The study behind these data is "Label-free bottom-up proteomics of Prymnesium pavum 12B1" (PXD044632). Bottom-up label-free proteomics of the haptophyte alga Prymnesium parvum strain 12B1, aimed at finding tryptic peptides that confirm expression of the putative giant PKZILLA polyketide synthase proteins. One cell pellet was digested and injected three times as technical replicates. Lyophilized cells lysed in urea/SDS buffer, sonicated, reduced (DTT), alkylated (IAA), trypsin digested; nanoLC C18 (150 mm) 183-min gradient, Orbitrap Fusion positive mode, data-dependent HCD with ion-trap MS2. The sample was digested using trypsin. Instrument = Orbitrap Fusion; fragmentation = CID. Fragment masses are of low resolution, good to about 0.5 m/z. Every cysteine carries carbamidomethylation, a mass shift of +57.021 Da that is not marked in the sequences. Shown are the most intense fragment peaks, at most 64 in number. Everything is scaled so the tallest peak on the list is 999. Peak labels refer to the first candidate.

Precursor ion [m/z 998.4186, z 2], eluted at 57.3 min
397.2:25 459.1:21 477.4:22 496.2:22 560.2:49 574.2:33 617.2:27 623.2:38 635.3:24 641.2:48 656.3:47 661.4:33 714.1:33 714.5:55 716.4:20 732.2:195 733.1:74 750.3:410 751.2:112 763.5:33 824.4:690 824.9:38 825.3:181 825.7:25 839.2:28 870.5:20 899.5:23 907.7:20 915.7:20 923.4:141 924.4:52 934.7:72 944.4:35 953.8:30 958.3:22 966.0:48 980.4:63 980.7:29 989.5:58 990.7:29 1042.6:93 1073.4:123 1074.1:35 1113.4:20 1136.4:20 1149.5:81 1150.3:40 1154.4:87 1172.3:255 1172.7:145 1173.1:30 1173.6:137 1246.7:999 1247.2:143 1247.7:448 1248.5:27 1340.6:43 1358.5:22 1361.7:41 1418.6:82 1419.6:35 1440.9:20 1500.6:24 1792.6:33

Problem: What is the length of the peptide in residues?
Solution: The peptide is 19 residues long.

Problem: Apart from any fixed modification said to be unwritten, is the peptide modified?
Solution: Nope.

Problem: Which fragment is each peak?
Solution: 496.2 y4, 656.3 y5, 824.4 y7, 923.4 y8, 1149.5 y10, 1246.7 y11, 1361.7 y12, 1418.6 y13, 635.3 b7, 750.3 b8, 944.4 b10, 1073.4 b11, 1172.3 b12, 1340.6 b14, 1500.6 b15, 1792.6 b17, 459.1 b5-H2O, 560.2 b6-H2O, 617.2 b7-H2O, 732.2 b8-H2O, 1154.4 b12-H2O, 989.5 precursor-H2O++, 733.1 b8-H2O isotope, 751.2 b8 isotope, 924.4 y8 isotope, 1150.3 y10 isotope, 1419.6 y13 isotope

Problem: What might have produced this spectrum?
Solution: ASCTGTGDPPEVPACYEGK (99%)

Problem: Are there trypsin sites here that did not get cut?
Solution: Zero.

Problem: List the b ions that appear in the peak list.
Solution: b7, b8, b10, b11, b12, b14, b15 and b17.